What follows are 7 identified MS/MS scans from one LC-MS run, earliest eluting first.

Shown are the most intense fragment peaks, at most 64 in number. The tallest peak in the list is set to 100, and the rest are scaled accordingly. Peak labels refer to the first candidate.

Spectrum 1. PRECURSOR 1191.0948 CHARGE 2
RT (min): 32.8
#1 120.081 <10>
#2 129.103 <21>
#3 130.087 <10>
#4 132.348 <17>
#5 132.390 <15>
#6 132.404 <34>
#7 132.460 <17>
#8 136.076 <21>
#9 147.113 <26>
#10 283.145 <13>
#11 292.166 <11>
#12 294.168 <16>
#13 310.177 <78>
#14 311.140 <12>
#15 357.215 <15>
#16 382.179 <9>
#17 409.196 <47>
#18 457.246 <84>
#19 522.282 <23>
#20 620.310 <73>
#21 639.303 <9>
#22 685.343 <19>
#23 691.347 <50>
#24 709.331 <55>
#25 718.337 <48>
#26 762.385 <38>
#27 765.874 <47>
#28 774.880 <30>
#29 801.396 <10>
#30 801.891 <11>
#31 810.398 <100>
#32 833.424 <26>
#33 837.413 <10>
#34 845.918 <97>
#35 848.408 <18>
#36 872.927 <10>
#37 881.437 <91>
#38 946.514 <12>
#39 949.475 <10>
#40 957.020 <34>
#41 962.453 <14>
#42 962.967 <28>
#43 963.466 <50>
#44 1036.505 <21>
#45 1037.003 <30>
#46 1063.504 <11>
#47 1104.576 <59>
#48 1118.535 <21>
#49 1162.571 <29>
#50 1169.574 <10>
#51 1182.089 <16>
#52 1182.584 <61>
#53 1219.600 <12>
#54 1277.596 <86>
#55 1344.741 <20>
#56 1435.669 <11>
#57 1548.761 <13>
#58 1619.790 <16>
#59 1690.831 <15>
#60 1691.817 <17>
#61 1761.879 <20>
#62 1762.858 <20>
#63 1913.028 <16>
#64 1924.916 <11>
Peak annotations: [(147.11, "y1 +K"), (310.18, "y2 +Y"), (457.25, "y3 +F"), (620.31, "y4 +Y"), (691.35, "y5 +A"), (762.39, "y6 +A"), (833.42, "y7 +A"), (946.51, "y8 +L"), (1104.58, "y10 +GT"), (1219.60, "y11 +D"), (294.17, "b2 +RH"), (409.20, "b3 +D"), (522.28, "b4 +I"), (685.34, "b5 +Y"), (848.41, "b6 +Y"), (962.45, "b7 +N"), (1063.50, "b8 +T"), (1162.57, "b9 +V"), (1277.60, "b10 +D"), (639.30, "b10++"), (1435.67, "b12 +GT"), (718.34, "b12++"), (1548.76, "b13 +L"), (774.88, "b13++"), (1619.79, "b14 +A"), (810.40, "b14++"), (1690.83, "b15 +A"), (845.92, "b15++"), (1761.88, "b16 +A"), (881.44, "b16++"), (1924.92, "b17 +Y"), (962.97, "b17++"), (1036.51, "b18++ +F"), (129.10, "y1-H2O"), (130.09, "y1-NH3"), (292.17, "y2-H2O"), (709.33, "b12-H2O++"), (765.87, "b13-H2O++"), (801.40, "b14-H2O++"), (801.89, "b14-NH3++"), (872.93, "b16-NH3++"), (1182.09, "precursor-H2O++"), (1182.58, "precursor-NH3++"), (283.15, "int(YF-CO)"), (311.14, "int(YF)"), (357.22, "int(TLAA)"), (382.18, "int(AYF)"), (120.08, "Imm-F"), (136.08, "Imm-Y"), (963.47, "b17++ isotope"), (1037.00, "b18++ isotope")]
Suggested sequence: RHDIYYNTVDGTLAAAYFYK
Assignment confidence: near certain

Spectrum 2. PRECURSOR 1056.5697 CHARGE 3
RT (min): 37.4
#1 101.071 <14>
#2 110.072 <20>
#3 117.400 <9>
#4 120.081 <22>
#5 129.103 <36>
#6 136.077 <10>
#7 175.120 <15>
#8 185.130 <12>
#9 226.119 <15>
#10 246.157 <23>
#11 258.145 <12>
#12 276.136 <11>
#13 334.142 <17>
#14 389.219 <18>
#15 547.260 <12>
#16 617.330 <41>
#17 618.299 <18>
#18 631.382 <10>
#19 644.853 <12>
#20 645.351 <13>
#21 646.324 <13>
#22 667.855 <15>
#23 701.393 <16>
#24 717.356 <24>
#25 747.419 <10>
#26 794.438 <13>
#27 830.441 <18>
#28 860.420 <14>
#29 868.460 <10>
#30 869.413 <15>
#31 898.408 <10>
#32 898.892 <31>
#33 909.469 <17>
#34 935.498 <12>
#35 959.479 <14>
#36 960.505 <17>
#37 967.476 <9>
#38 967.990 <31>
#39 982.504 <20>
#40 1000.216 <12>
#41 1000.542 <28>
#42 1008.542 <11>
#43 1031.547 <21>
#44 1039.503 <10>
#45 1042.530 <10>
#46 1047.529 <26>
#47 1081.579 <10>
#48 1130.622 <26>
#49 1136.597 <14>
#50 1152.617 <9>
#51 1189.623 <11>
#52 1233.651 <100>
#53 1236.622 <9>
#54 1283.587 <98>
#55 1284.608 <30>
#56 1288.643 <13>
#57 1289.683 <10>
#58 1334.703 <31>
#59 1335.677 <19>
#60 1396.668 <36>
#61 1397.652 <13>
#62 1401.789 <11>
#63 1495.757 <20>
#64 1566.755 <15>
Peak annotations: [(631.38, "y6"), (794.44, "y7 +Y"), (909.47, "y8 +D"), (1008.54, "y9 +V"), (1136.60, "y11 +GA"), (1233.65, "y12 +P"), (617.33, "y12++"), (1334.70, "y13 +T"), (667.86, "y13++"), (276.14, "b2 +QF"), (389.22, "b3 +I"), (646.32, "b5 +EQ"), (1189.62, "b11"), (644.85, "b12++ +V"), (1401.79, "b13 +L"), (701.39, "b13++"), (129.10, "y1-H2O"), (258.15, "y2-NH3"), (1081.58, "y21-NH3++"), (830.44, "b15-H2O++"), (101.07, "a1"), (226.12, "int(PGA)"), (334.14, "int(FEG)"), (120.08, "Imm-F"), (136.08, "Imm-Y"), (645.35, "b12++ isotope")]
Suggested sequence: QFIEQSGKATVVLFEGVTPGAVDYSAVVQK
Assignment confidence: very likely
Probable second peptide in the scan: IFQIDDHIVAATSGLVADAR, 2+, precursor 1056.57. Ions: y1 175.12, y2 246.16, b8 982.50, y11 1031.55, y12 1130.62, b10 1152.62

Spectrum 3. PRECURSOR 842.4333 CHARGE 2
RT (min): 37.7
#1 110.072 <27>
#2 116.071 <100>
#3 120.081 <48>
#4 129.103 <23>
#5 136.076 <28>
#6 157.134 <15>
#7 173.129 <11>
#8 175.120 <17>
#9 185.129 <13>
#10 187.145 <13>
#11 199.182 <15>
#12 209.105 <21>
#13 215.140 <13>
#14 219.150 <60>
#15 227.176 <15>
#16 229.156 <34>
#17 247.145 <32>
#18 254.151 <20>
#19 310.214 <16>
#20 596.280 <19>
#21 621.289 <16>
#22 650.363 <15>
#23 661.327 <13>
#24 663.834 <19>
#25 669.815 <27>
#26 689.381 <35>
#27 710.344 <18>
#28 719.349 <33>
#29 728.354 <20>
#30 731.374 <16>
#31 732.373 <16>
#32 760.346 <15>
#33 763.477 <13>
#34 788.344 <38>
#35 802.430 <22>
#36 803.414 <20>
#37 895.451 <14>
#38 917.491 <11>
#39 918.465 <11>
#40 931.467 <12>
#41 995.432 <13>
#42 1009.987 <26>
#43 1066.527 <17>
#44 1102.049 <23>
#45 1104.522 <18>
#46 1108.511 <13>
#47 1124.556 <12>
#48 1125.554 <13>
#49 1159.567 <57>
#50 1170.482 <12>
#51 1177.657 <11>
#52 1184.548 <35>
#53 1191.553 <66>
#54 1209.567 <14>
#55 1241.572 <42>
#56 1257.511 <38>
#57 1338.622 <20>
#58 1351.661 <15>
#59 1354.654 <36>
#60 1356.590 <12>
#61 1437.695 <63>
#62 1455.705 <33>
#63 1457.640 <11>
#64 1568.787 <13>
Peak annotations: [(116.07, "y1 +P"), (229.16, "y2 +L"), (247.15, "b2 +VF"), (788.34, "b7"), (1184.55, "b11"), (1241.57, "b12 +G"), (621.29, "b12++"), (1354.65, "b13 +L"), (1455.71, "b14 +T"), (728.35, "b14++"), (1568.79, "b15 +L"), (219.15, "a2"), (760.35, "a7"), (187.15, "int(LT-CO)"), (215.14, "int(LT)"), (110.07, "Imm-H"), (120.08, "Imm-F")]
Suggested sequence: VFSGEMHPEGLGLTLP
Assignment confidence: very likely

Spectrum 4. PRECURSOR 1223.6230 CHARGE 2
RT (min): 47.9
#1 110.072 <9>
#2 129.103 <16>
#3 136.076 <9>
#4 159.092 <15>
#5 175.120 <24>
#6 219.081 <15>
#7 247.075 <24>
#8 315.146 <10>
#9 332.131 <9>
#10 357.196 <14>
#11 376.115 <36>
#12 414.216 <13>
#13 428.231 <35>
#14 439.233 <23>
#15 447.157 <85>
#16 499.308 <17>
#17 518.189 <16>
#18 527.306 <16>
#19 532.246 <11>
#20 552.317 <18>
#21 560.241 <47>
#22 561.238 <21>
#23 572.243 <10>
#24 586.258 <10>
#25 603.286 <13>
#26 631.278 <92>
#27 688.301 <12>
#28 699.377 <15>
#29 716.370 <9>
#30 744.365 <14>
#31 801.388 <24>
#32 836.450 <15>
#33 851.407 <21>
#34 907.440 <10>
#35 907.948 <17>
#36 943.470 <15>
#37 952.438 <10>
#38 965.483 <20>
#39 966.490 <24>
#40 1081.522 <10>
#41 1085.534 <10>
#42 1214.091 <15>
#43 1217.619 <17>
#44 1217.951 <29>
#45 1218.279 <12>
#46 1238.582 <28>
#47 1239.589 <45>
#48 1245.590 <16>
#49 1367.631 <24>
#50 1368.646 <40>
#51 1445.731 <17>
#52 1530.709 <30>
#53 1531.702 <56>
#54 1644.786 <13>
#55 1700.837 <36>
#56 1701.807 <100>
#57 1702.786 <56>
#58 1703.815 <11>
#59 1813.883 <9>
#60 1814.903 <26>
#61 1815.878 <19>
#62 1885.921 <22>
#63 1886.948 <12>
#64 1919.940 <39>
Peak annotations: [(175.12, "y1 +R"), (1445.73, "y14"), (1919.94, "y18"), (357.20, "b3 +LGW"), (428.23, "b4 +A"), (527.31, "b5 +V"), (414.22, "y4-H2O"), (499.31, "a5"), (136.08, "Imm-Y"), (159.09, "Imm-W")]
Suggested sequence: LGWAVPDYVTVNSIAELDAAADR
Assignment confidence: very likely
Probable second peptide in the scan: DMEALAIGLYEGTDEHFLTYR, 2+, precursor 1222.57. Ions: b2 247.08, y3 439.23, b4 447.16, y4 552.32, b5 560.24, b6 631.28, b7 744.37, b8 801.39, y6 836.45, y7 965.48, y10 1238.58, y11 1367.63, y15 1813.88

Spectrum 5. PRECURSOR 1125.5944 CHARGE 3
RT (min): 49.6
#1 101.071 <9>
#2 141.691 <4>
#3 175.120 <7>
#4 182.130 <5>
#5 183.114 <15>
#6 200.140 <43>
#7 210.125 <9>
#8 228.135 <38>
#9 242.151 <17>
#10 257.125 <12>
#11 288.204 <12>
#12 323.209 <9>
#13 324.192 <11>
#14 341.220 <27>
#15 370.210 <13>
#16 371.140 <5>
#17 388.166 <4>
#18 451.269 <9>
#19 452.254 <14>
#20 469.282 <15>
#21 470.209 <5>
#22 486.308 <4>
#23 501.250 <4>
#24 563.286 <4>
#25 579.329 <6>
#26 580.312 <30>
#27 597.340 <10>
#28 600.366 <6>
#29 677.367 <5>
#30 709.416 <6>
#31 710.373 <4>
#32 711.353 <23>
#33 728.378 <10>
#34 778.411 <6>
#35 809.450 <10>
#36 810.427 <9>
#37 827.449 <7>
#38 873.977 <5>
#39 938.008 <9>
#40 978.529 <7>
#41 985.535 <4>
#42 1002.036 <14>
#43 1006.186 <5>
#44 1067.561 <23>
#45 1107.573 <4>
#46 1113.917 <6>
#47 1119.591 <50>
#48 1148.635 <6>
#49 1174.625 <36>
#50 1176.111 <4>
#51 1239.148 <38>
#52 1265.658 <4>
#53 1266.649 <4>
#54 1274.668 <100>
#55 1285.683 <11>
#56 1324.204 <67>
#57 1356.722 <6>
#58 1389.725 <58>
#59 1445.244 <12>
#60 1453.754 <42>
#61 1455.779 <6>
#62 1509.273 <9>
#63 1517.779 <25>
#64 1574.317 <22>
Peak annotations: [(175.12, "y1 +R"), (288.20, "y2 +L"), (580.31, "y4 +YE"), (677.37, "y5 +P"), (778.41, "y6 +T"), (978.53, "y8 +TV"), (1148.64, "y10 +GI"), (709.42, "y12++ +RL"), (809.45, "y14++ +AE"), (873.98, "y15++ +E"), (938.01, "y16++ +Q"), (1002.04, "y17++ +Q"), (1067.56, "y18++ +M"), (1174.63, "y20++ +TL"), (1239.15, "y21++ +E"), (1274.67, "y22++ +A"), (1324.20, "y23++ +V"), (1389.73, "y24++ +M"), (1453.75, "y25++ +Q"), (1517.78, "y26++ +Q"), (1574.32, "y27++ +L"), (228.14, "b2 +QV"), (341.22, "b3 +L"), (469.28, "b4 +Q"), (597.34, "b5 +Q"), (728.38, "b6 +M"), (827.45, "b7 +V"), (563.29, "y4-NH3"), (1265.66, "y22-H2O++"), (1445.24, "y25-NH3++"), (1509.27, "y26-NH3++"), (210.13, "b2-H2O"), (323.21, "b3-H2O"), (324.19, "b3-NH3"), (451.27, "b4-H2O"), (452.25, "b4-NH3"), (579.33, "b5-H2O"), (710.37, "b6-H2O"), (711.35, "b6-NH3"), (810.43, "b7-NH3"), (101.07, "a1"), (200.14, "a2"), (1119.59, "precursor-H2O+++"), (242.15, "int(LQ)"), (257.13, "int(QQ)"), (370.21, "int(LQQ)"), (388.17, "int(QQM)"), (501.25, "int(LQQM)")]
Suggested sequence: QVLQQMVAETLMQQEAERLGITVTPYELR
Assignment confidence: near certain

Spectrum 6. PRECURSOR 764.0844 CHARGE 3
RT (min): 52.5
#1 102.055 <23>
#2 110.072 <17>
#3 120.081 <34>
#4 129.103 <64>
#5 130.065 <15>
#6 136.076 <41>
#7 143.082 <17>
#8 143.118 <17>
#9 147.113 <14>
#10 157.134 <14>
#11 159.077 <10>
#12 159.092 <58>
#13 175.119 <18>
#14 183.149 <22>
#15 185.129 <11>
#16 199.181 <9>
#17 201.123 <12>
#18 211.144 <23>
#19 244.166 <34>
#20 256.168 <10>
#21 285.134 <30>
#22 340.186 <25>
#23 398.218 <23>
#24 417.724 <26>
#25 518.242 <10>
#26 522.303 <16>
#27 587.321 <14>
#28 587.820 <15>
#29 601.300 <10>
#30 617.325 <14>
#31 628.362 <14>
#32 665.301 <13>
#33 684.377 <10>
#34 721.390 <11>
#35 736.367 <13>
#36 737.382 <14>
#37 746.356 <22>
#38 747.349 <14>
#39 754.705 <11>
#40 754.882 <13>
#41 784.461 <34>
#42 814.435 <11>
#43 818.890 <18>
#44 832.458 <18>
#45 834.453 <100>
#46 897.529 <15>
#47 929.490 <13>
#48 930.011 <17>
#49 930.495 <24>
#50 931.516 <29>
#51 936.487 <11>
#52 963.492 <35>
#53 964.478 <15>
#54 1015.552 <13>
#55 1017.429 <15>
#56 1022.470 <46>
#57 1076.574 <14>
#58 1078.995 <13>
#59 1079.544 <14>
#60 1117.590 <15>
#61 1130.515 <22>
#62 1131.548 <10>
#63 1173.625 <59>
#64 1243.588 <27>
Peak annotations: [(175.12, "y1 +R"), (522.30, "y4 +FLS"), (737.38, "y6 +SQ"), (834.45, "y7 +P"), (417.72, "y7++"), (963.49, "y8 +E"), (1076.57, "y9 +L"), (1173.63, "y10 +P"), (587.32, "y10++"), (256.17, "b3 +VGV"), (832.46, "b8"), (931.52, "b9 +V"), (1117.59, "b10 +W"), (721.39, "y12-NH3++"), (814.44, "b8-H2O"), (129.10, "a2"), (340.19, "int(PLE)"), (102.06, "Imm-E"), (120.08, "Imm-F"), (159.09, "Imm-W"), (587.82, "y10++ isotope")]
Suggested sequence: VGVLSFTQVWPLEPSQFLSR
Assignment confidence: near certain

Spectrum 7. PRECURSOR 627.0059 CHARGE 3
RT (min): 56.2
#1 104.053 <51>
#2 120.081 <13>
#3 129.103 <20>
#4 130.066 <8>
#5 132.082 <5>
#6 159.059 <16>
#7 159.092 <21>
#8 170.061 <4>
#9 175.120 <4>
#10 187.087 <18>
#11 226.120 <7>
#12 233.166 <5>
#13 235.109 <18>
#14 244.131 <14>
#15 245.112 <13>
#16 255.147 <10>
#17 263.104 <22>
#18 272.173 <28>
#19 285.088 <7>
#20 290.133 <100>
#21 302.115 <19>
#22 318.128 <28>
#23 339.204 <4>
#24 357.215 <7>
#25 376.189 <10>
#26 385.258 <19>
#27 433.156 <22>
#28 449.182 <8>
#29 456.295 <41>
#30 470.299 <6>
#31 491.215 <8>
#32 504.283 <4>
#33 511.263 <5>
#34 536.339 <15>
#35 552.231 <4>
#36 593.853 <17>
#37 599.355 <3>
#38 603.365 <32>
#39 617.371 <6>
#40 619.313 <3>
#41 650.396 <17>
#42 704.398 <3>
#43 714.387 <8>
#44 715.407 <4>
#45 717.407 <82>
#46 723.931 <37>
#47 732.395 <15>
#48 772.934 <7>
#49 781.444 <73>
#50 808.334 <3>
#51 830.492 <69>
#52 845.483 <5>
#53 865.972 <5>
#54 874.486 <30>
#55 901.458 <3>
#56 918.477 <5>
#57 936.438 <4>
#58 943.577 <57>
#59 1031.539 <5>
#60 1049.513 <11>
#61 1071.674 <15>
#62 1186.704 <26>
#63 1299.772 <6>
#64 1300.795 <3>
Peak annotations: [(175.12, "y1 +R"), (272.17, "y2 +P"), (385.26, "y3 +L"), (456.30, "y4 +A"), (603.37, "y5 +F"), (717.41, "y6 +N"), (830.49, "y7 +I"), (943.58, "y8 +L"), (1071.67, "y9 +K"), (536.34, "y9++"), (1186.70, "y10 +D"), (593.85, "y10++"), (650.40, "y11++ +L"), (723.93, "y12++ +F"), (781.44, "y13++ +D"), (874.49, "y14++ +W"), (318.13, "b2 +MW"), (433.16, "b3 +D"), (808.33, "b6 +FLD"), (936.44, "b7 +K"), (1049.51, "b8 +L"), (255.15, "y2-NH3"), (772.93, "y13-NH3++"), (865.97, "y14-NH3++"), (290.13, "a2"), (235.11, "int(DF-CO)"), (244.13, "int(DK)"), (263.10, "int(DF)"), (302.12, "int(WD)"), (357.22, "int(LDK)"), (376.19, "int(DFL)"), (449.18, "int(WDF)"), (470.30, "int(LDKL)"), (491.22, "int(DFLD)"), (504.28, "int(FLDK)"), (104.05, "Imm-M"), (120.08, "Imm-F"), (159.09, "Imm-W")]
Suggested sequence: MWDFLDKLINFALPR
Assignment confidence: near certain

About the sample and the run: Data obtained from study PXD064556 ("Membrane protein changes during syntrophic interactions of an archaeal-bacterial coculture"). The study's record names Nitratidesulfovibrio vulgaris str. Hildenborough and Methanococcus maripaludis S2. The sample: material: whole cells; medium: CCMA medium, anaerobic, 37 °C; time: stationary phase. The peptides come from proteins digested with trypsin. Instrument: Orbitrap Exploris 480; fragmentation: HCD.